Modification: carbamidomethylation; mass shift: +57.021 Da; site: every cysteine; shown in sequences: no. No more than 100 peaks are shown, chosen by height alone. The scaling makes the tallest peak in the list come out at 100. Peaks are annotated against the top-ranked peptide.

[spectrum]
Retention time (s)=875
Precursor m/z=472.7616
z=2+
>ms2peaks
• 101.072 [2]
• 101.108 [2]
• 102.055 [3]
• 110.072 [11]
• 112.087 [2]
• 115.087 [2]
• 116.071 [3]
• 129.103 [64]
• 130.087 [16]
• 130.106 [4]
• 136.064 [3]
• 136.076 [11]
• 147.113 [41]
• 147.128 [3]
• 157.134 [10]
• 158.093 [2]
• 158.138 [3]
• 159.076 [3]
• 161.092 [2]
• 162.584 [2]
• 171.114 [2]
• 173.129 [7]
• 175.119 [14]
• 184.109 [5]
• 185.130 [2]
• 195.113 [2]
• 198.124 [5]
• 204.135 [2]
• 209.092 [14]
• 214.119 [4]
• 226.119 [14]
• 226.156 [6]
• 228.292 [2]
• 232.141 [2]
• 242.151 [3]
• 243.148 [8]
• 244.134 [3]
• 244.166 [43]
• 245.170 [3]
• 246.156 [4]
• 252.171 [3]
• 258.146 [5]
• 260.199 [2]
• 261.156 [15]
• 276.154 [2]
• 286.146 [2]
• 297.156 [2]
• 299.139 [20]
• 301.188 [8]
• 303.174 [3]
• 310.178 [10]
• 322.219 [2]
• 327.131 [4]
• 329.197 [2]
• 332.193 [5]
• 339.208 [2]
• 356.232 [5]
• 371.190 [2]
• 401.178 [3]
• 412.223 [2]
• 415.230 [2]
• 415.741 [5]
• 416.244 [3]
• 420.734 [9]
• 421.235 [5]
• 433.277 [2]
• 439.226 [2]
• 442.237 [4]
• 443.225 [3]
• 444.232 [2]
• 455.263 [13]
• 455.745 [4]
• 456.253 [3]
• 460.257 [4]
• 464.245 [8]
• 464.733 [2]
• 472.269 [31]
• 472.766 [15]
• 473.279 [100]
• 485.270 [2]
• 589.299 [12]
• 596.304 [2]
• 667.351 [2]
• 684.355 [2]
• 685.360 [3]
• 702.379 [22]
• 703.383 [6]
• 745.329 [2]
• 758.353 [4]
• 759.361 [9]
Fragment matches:
101.072	Imm-Q
101.108	Imm-K
102.055	Imm-E
129.103	y1-H2O
130.087	y1-NH3
130.106	y1-H2O isotope
147.113	y1
226.119	b2-NH3
243.148	b2
244.134	y2-NH3
261.156	y2
286.146	y5-H2O++
332.193	y3
339.208	b3-NH3
356.232	b3
415.741	y7++
416.244	y7++ isotope
443.225	y4-NH3
460.257	y4
464.245	p-NH3++
472.766	p++
485.270	b4
589.299	y5
596.304	b5-NH3
667.351	b6-NH3
684.355	b6
685.360	y6-NH3
702.379	y6
703.383	y6 isotope
Peptide candidates:
* NKLEQANK (99%)
Modified residues: none
Chemical formula: C39H69N13O14
Theoretical neutral mass: 943.5087 Da
Bonds covered: 7 of 7
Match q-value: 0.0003
Source protein: Tropomyosin-1 (Q1HPU0)
Precursor neutral mass: 943.509 Da

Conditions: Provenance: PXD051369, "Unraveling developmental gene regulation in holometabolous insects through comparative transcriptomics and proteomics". Source organism: Bombyx mori. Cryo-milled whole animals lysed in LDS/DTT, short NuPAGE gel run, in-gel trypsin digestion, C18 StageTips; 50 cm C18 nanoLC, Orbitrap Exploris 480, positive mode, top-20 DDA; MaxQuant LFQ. Sample conditions: material: whole animal; time: pupa, day 3 post-pupation; stage: pupa. Peptides were produced with trypsin as the protease. Acquisition: HCD on Orbitrap Exploris 480.